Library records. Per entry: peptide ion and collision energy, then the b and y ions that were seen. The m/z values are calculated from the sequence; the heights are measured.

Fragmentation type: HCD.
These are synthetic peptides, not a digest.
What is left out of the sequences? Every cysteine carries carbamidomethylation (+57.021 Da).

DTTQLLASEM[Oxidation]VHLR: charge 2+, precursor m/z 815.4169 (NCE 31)
175.12:18 y1
217.08:23 b2
288.20:14 y2
318.13:5 b3
425.26:22 y3
446.19:35 b4
479.74:2 y8²⁺
524.33:8 y4
536.28:4 y9²⁺
559.27:46 b5
592.83:3 y10²⁺
671.37:10 y5
672.36:12 b6
707.38:5 y12²⁺
743.39:6 b7
757.90:1 y13²⁺
800.41:16 y6
830.43:1 b8
887.44:58 y7
958.48:100 y8
959.47:31 b9
1071.56:76 y9
1106.50:1 b10
1184.65:30 y10
1312.70:5 y11
1342.63:3 b12
1413.75:1 y12
1455.71:1 b13

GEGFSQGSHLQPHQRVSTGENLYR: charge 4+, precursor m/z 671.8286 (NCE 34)
175.12:17 y1
187.07:44 b2
244.09:17 b3
338.18:5 y2
519.60:4 y13³⁺
565.31:8 y4
645.67:12 y16³⁺
661.84:5 y11²⁺
674.68:4 y17³⁺
693.69:25 y18³⁺
694.35:15 y5
730.37:22 y12²⁺
736.37:6 y19³⁺
751.37:5 y6
765.38:47 y20³⁺
778.90:100 y13²⁺
814.41:16 y21³⁺
833.41:32 y22³⁺
842.93:33 y14²⁺
899.47:31 y15²⁺
968.00:15 y16²⁺
1011.52:6 y17²⁺
1040.03:21 y18²⁺

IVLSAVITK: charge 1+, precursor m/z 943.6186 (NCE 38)
147.11:14 y1
213.16:100 b2
248.16:41 y2
326.24:25 b3
361.24:24 y3
413.28:13 b4
460.31:11 y4
484.31:38 b5
531.35:6 y5
583.38:9 b6
618.38:6 y6
731.47:4 y7

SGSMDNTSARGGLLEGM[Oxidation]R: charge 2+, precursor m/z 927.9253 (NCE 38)
145.06:11 b2
175.12:100 y1
232.09:67 b3
379.18:28 y3
478.16:10 b5
592.20:7 b6
689.35:7 y13²⁺
1007.42:10 b10
1234.55:10 b13
1476.67:22 b15

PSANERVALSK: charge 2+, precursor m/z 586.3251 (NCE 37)
147.11:46 y1
185.09:36 b2
234.14:75 y2
256.13:6 b3
328.16:11 b6²⁺
337.22:1 y6²⁺
347.23:14 y3
370.17:5 b4
377.70:13 b7²⁺
413.21:37 b8²⁺
418.27:10 y4
458.76:2 y8²⁺
469.76:10 b9²⁺
494.28:8 y9²⁺
499.21:3 b5
513.27:4 b10²⁺
517.33:4 y5
537.80:23 y10²⁺
655.32:15 b6
673.44:13 y6
754.38:11 b7
802.48:10 y7
825.42:39 b8
916.52:24 y8
938.51:37 b9
987.56:47 y9
1025.54:13 b10
1074.59:100 y10

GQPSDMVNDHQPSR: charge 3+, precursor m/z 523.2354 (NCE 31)
175.12:7 y1
186.09:36 b2
312.66:1 y5²⁺
359.20:33 y3
427.20:5 y7²⁺
476.73:7 y8²⁺
487.26:11 y4
542.25:17 y9²⁺
599.77:16 y10²⁺
624.32:18 y5
643.28:42 y11²⁺
691.81:100 y12²⁺
739.35:6 y6
853.39:21 y7
952.46:11 y8
1083.50:3 y9
1198.53:4 y10
1285.56:2 y11

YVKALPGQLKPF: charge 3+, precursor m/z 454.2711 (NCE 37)
166.09:18 y1
252.66:1 y4²⁺
263.14:100 y2
391.23:22 y3
393.73:5 y7²⁺
450.27:3 y8²⁺
462.27:33 b4
504.32:6 y4
575.36:18 b5
632.38:2 y5
689.40:6 y6
729.43:1 b7
786.45:5 y7

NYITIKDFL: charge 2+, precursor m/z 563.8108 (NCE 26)
132.10:10 y1
278.11:68 b2
279.17:4 y2
391.20:43 b3
424.73:1 b7²⁺
425.26:3 y7²⁺
492.25:6 b4
498.26:2 b8²⁺
506.79:2 y8²⁺
522.29:27 y4
605.33:12 b5
635.38:23 y5
736.42:93 y6
848.45:7 b7
849.51:100 y7
995.52:10 b8
1012.57:2 y8